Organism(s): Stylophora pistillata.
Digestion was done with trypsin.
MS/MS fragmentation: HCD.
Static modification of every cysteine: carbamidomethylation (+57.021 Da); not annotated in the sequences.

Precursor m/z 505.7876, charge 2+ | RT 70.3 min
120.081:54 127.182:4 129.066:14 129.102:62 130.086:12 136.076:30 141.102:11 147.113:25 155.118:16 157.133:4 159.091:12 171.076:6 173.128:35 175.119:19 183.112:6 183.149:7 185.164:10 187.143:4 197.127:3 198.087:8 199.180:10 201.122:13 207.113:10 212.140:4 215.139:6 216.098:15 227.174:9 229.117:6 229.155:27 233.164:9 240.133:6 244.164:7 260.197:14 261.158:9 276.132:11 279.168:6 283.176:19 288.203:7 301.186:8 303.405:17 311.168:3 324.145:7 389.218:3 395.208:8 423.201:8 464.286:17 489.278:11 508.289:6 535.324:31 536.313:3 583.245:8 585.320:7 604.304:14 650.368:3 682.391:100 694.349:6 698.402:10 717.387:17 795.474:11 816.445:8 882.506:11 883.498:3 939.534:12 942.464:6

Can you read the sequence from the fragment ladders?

The precursor's neutral mass is 1009.561 Da, given m/z 505.7876 and charge 2+.

y-ion series, C-terminus onward, starting at 19.018 (water plus a proton):
y1 147.113: +128.095 = K
y2 260.197: +113.084 = L/I
y4 464.286: +204.089 = possibly F + G (order not shown)
y5 535.324: +71.038 = A
y6 682.391: +147.067 = F
y7 795.474: +113.083 = L/I
y8 882.506: +87.032 = S
y9 939.534: +57.028 = G
Subtracting the last y ion from MH+: 71.03 = A

From a start of one proton (1.007), the b ions read from the N-terminal end:
b? 129.066: +128.059 = possibly Q, or A + G (order not shown)
b? 216.098: +87.032 = S
b? 604.304: +388.206 = an open gap
From the last b ion to the whole peptide (MH+, less water): 388.25 = an open gap

Across the two ladders, b 604.304 to the complement of y 464.286: 57.01 = G
Across the two ladders, b 604.304 to the complement of y 260.197: 147.07 = F

The matched sequence, AGSIFAGFLK, has a theoretical mass of 1009.560 Da. Telling L from I takes more than these masses.

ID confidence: 99%
Peaks accounted for:
Imm-F	120.081
b2	129.066
y1-H2O	129.102
y1-NH3	130.086
y1	147.113
b3-H2O	198.087
b3	216.098
y2	260.197
int FAG	276.132
b4-H2O	311.168
int IFAG	389.218
int FAGF	423.201
y4	464.286
y5	535.324
b7	604.304
y6	682.391
y7	795.474
y8	882.506
y9	939.534